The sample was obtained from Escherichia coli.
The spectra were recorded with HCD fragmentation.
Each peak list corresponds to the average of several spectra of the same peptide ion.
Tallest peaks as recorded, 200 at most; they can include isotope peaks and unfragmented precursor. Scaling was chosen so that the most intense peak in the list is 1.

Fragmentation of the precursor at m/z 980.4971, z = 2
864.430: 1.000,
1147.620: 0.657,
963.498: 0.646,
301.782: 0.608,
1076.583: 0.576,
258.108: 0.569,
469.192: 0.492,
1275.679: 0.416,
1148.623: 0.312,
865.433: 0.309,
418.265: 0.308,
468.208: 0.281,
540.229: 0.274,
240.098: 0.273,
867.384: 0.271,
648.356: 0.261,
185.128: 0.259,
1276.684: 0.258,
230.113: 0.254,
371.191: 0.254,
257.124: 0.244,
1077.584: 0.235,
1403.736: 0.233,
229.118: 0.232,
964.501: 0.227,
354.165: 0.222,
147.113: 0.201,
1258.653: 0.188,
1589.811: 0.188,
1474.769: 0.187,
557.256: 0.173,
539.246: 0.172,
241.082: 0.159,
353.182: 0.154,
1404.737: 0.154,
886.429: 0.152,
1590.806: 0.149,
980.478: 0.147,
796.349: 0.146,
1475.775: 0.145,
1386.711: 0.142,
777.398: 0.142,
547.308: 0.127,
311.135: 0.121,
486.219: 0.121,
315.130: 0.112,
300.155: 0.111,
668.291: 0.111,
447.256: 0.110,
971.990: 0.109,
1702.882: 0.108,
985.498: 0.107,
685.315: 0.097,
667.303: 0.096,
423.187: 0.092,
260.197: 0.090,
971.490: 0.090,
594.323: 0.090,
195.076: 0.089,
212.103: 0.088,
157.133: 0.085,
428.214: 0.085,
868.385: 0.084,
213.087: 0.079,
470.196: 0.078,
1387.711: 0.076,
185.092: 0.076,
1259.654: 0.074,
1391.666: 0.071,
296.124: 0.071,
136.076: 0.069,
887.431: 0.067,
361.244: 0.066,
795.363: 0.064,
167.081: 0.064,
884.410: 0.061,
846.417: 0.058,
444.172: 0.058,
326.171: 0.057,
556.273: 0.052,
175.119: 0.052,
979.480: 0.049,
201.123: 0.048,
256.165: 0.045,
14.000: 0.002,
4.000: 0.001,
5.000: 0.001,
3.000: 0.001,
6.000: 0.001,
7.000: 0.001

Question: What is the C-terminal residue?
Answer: Lysine, i.e. K.

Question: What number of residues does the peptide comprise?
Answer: It has 18 residues.

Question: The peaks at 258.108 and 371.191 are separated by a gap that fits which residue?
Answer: Difference 113.083, in line with leucine or isoleucine (L/I) (residue mass 113.084).

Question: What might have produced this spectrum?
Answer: QELDAQQALVSETEGTIK [near certain, 99%]

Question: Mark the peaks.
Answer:
- 147.11: y1
- 260.20: y2
- 361.24: y3
- 418.27: y4
- 547.31: y5
- 648.36: y6
- 777.40: y7
- 864.43: y8
- 963.50: y9
- 1076.58: y10
- 1147.62: y11
- 1275.68: y12
- 1403.74: y13
- 1474.77: y14
- 1589.81: y15
- 1702.88: y16
- 258.11: b2
- 371.19: b3
- 486.22: b4
- 557.26: b5
- 685.32: b6
- 884.41: b8
- 846.42: y8-H2O
- 1258.65: y12-NH3
- 1386.71: y13-NH3
- 240.10: b2-H2O
- 241.08: b2-NH3
- 353.18: b3-H2O
- 354.17: b3-NH3
- 468.21: b4-H2O
- 469.19: b4-NH3
- 539.25: b5-H2O
- 540.23: b5-NH3
- 667.30: b6-H2O
- 668.29: b6-NH3
- 795.36: b7-H2O
- 796.35: b7-NH3
- 867.38: b8-NH3
- 230.11: a2
- 971.49: p-H2O 2+
- 157.13: AL-CO internal
- 185.13: AL internal
- 201.12: LD-CO internal
- 229.12: LD internal
- 257.12: QQ internal
- 300.16: LDA internal
- 315.13: DAQ internal
- 428.21: LDAQ internal
- 470.20: b4-NH3 M+1
- 865.43: y8 M+1
- 868.39: b8-NH3 M+1
- 964.50: y9 M+1
- 971.99: p-H2O 2+ M+1
- 1077.58: y10 M+1
- 1148.62: y11 M+1
- 1259.65: y12-NH3 M+1
- 1276.68: y12 M+1
- 1387.71: y13-NH3 M+1
- 1404.74: y13 M+1
- 1475.78: y14 M+1
- 1590.81: y15 M+1